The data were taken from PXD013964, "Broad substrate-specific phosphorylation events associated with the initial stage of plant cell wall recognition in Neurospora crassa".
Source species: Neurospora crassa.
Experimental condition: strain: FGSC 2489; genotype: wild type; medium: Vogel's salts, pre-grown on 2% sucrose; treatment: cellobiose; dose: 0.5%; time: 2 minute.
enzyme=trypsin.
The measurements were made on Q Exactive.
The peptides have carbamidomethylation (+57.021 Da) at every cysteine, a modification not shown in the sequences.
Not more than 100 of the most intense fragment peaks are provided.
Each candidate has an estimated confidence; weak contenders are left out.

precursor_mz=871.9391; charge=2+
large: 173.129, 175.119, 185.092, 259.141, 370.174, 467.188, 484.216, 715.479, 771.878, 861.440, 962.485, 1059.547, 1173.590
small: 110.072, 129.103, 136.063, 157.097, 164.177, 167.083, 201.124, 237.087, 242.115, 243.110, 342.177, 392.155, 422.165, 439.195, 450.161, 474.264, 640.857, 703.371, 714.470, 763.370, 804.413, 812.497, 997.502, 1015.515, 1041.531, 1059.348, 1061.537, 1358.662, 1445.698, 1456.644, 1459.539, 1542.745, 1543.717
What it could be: {"TVPSGQNPTGTTQGLER": "firm"}
Theoretical neutral mass: 1741.8595 Da
Precursor mass error: +2.4 ppm
Intensity explained: 71%
Cleavage: one end was not made by the enzyme
Order not fixed by the main ion series: T1-V2, G5-Q6, T12-Q13, G14-E16
Explained peaks: 157.097 int(PS-CO), 167.083 int(PS-H2O), 173.129 a2, 175.119 y1, 185.092 int(PS), 201.124 b2, 242.115 int(PSG), 243.110 int(QN), 370.174 int(PSGQ), 474.264 y4, 484.216 int(PSGQN), 703.371 y6, 763.370 b8-H2O, 771.878 y15++, 804.413 y7, 861.440 y8, 962.485 y9, 1041.531 y10-H2O, 1059.547 y10, 1173.590 y11, 1358.662 y13, 1445.698 y14, 1542.745 y15